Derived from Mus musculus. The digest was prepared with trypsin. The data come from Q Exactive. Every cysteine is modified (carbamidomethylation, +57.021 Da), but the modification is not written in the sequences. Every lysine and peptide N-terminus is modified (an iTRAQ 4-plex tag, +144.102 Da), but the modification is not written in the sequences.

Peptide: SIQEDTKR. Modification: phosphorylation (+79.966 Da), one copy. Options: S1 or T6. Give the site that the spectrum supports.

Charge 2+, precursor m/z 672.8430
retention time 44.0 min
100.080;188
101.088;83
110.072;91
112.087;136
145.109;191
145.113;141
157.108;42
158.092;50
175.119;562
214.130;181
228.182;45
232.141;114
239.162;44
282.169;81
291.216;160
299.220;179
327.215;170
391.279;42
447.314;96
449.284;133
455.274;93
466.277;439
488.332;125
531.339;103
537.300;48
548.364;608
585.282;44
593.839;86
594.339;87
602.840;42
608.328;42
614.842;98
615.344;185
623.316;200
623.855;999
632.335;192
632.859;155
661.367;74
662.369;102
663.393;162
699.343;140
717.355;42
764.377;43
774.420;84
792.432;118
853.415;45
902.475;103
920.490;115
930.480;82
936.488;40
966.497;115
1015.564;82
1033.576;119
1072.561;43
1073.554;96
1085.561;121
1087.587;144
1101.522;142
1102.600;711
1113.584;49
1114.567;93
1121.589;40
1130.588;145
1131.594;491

Supporting ion data: y3 at 548.364, y4 at 663.393 and y7 at 1033.576. Fit: S1, not T6. The site is S1, and the peptide is written S(ph)IQEDTKR.

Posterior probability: 0.99
Ion assignments:
ion	m/z
imm(R-NH3)	112.087
intact tag	145.109
y1-H2O	157.108
y1-NH3	158.092
y1	175.119
b2-H3PO4	327.215
y2	447.314
b3-H3PO4	455.274
y3-NH3	531.339
y3	548.364
precursor-H3PO4^2+	623.855
y4	663.393
b5-H3PO4	699.343
y5-H2O	774.420
y5	792.432
y6-H2O	902.475
y6	920.490
y7-H2O	1015.564
y7	1033.576